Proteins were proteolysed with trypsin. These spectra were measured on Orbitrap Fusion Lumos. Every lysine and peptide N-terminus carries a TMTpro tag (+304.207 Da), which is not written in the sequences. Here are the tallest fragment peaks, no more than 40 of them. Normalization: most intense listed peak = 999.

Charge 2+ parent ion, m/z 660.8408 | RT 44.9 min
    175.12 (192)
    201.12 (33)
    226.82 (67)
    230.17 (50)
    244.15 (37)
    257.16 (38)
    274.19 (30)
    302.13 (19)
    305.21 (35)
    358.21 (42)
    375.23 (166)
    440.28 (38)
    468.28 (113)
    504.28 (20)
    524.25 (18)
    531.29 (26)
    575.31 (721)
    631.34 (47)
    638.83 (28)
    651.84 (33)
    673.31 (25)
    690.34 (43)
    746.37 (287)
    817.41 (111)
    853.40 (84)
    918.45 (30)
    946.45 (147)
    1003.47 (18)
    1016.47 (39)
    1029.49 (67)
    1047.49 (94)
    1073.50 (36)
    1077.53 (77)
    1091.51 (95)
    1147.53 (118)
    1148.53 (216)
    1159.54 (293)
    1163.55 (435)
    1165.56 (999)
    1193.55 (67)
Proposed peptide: YYDAETVR
Estimated confidence: 99%
Other candidates: none in contention
Molecular formula: C53[13C]7H90N12[15N]2O19
Monoisotopic mass: 1319.6682 Da
Error: -0.9 ppm
Share of listed intensity explained: 48%
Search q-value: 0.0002
Ions assigned:
y1 175.12
int(TV) 201.12
y2-NH3 257.16
y2 274.19
int(AET) 302.13
whole tag 305.21
y3-NH3 358.21
y3 375.23
a1 440.28
b1 468.28
y4 504.28
y5 575.31
b2 631.34
precursor-H2O++ 651.84
y6-NH3 673.31
y6 690.34
b3 746.37
b4 817.41
y7 853.40
a5 918.45
b5 946.45
b6-H2O 1029.49
b6 1047.49